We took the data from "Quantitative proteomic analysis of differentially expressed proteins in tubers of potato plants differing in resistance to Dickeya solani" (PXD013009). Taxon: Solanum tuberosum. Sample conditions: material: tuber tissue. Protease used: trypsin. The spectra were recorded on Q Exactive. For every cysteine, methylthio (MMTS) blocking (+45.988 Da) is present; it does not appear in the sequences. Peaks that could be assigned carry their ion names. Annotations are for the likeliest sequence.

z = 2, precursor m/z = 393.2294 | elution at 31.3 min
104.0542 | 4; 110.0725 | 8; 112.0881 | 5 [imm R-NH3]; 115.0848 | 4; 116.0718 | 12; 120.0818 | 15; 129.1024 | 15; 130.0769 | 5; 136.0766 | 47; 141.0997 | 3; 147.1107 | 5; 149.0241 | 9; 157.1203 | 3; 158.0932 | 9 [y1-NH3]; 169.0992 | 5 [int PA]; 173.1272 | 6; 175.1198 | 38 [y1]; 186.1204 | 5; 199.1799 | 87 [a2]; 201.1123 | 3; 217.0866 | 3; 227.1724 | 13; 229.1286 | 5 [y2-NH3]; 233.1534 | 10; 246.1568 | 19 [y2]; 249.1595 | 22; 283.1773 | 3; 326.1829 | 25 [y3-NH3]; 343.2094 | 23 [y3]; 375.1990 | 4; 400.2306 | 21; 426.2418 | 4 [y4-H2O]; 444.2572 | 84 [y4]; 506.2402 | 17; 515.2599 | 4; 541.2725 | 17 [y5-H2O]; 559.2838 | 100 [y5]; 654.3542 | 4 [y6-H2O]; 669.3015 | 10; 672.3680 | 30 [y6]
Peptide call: LLDTPAR
Reliability: confident, 99%
Modified residues: none
Monoisotopic mass: 784.4443 Da
Mass error: -0.1 ppm
Explained intensity: 64%
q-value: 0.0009
Order taken from the database: none